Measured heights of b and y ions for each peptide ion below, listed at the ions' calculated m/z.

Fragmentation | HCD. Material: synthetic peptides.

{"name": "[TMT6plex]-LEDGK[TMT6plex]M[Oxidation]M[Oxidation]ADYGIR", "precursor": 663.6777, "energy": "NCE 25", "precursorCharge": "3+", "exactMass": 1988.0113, "ions": [[508.288, 999, "y_4"], [587.324, 400, "b_3"], [701.855, 400, "y_10++"], [741.373, 999, "b_9++"]]}

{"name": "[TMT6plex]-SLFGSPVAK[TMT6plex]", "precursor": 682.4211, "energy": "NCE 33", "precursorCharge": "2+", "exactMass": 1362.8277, "ions": [[317.202, 480, "b_1"], [322.221, 30, "y_4++"], [376.276, 420, "y_1"], [430.286, 609, "b_2"], [447.313, 350, "y_2"], [546.381, 50, "y_3"], [577.355, 519, "b_3"], [634.376, 280, "b_4"], [643.434, 999, "y_4"], [721.408, 729, "b_5"], [730.466, 220, "y_5"], [787.488, 619, "y_6"], [818.461, 20, "b_6"], [917.529, 170, "b_7"], [934.556, 400, "y_7"], [988.567, 140, "b_8"], [1047.640, 180, "y_8"]]}

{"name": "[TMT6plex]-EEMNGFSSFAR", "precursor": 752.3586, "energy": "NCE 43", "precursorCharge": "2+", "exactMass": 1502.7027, "ions": [[175.119, 999, "y_1"], [246.156, 110, "y_2"], [359.213, 509, "b_1"], [393.224, 110, "y_3"], [480.257, 130, "y_4"], [488.255, 719, "b_2"], [567.289, 90, "y_5"], [619.296, 360, "b_3"], [714.357, 50, "y_6"], [733.339, 360, "b_4"], [771.378, 160, "y_7"], [790.360, 769, "b_5"], [885.421, 130, "y_8"], [937.429, 190, "b_6"], [1016.462, 200, "y_9"], [1024.461, 120, "b_7"], [1111.493, 120, "b_8"], [1145.504, 180, "y_10"]]}

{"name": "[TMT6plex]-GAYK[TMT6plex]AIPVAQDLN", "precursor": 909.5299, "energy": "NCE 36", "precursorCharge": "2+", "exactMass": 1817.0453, "ions": [[287.192, 30, "b_1"], [358.229, 40, "b_2"], [521.292, 30, "b_3"], [531.839, 999, "b_6++"], [580.366, 70, "b_7++"], [629.900, 250, "b_8++"], [665.418, 130, "b_9++"], [729.448, 60, "b_10++"], [756.389, 30, "y_7"], [786.961, 290, "b_11++"], [843.503, 20, "b_12++"], [878.550, 90, "b_4"], [949.587, 170, "b_5"], [1062.671, 140, "b_6"], [1258.792, 20, "b_8"]]}

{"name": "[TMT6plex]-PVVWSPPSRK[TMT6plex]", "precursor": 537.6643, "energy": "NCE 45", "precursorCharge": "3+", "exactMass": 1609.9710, "ions": [[327.223, 50, "b_1"], [358.734, 40, "y_4++"], [376.276, 749, "y_1"], [407.261, 230, "y_5++"], [426.291, 999, "b_2"], [450.777, 70, "y_6++"], [525.360, 979, "b_3"], [543.817, 100, "y_7++"], [593.351, 110, "y_8++"], [618.359, 40, "b_9++"], [642.885, 50, "y_9++"], [711.439, 280, "b_4"], [716.462, 130, "y_4"], [798.471, 270, "b_5"], [813.514, 450, "y_5"], [900.546, 340, "y_6"], [1086.626, 340, "y_7"], [1185.694, 180, "y_8"], [1284.763, 80, "y_9"]]}

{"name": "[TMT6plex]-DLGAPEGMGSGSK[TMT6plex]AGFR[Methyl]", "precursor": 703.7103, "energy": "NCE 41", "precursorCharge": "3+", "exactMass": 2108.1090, "ions": [[189.135, 519, "y_1"], [345.197, 809, "b_1"], [393.224, 80, "y_3"], [454.779, 30, "y_6++"], [458.281, 210, "b_2"], [464.262, 90, "y_4"], [483.290, 60, "y_7++"], [515.303, 579, "b_3"], [555.317, 80, "y_9++"], [586.340, 999, "b_4"], [620.837, 30, "y_10++"], [649.348, 190, "y_11++"], [683.393, 60, "b_5"], [762.396, 420, "y_13++"], [797.914, 50, "y_14++"], [812.435, 140, "b_6"], [826.425, 80, "y_15++"], [869.457, 190, "b_7"], [882.967, 100, "y_16++"], [965.573, 50, "y_7"], [1052.605, 40, "y_8"], [1109.626, 90, "y_9"], [1297.688, 80, "y_11"], [1523.784, 110, "y_13"], [1651.842, 30, "y_15"]]}

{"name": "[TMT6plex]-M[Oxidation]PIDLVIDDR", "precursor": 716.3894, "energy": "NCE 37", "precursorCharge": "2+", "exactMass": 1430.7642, "ions": [[175.119, 649, "y_1"], [290.146, 999, "y_2"], [377.206, 170, "b_1"], [405.173, 60, "y_3"], [518.257, 50, "y_4"], [587.342, 20, "b_3"], [617.325, 40, "y_5"], [702.369, 90, "b_4"], [730.409, 440, "y_6"], [815.453, 70, "b_5"], [845.436, 80, "y_7"], [914.522, 50, "b_6"], [958.520, 30, "y_8"], [1027.606, 10, "b_7"], [1055.573, 450, "y_9"], [1142.633, 20, "b_8"], [1257.660, 10, "b_9"]]}

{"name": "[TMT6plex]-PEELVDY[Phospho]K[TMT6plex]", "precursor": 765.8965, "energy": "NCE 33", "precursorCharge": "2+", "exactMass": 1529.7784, "ions": [[376.276, 210, "y_1"], [456.266, 420, "b_2"], [585.308, 509, "b_3"], [619.305, 999, "y_2"], [698.392, 400, "b_4"], [734.332, 360, "y_3"], [797.461, 340, "b_5"], [833.401, 320, "y_4"], [912.488, 829, "b_6"], [946.485, 250, "y_5"], [1075.527, 130, "y_6"], [1155.517, 70, "b_7"], [1204.570, 20, "y_7"]]}

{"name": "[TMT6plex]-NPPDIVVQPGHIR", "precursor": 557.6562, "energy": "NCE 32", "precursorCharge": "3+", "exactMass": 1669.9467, "ions": [[175.119, 60, "y_1"], [213.135, 10, "y_3++"], [288.203, 20, "y_2"], [290.172, 150, "y_5++"], [344.213, 110, "b_1"], [403.735, 10, "y_7++"], [425.262, 20, "y_3"], [441.266, 20, "b_2"], [482.283, 70, "y_4"], [579.336, 999, "y_5"], [653.346, 589, "b_4"], [664.378, 20, "y_12++"], [707.395, 320, "y_6"], [766.430, 729, "b_5"], [806.463, 370, "y_7"], [865.498, 460, "b_6"], [905.532, 70, "y_8"], [964.567, 120, "b_7"], [1092.625, 30, "b_8"]]}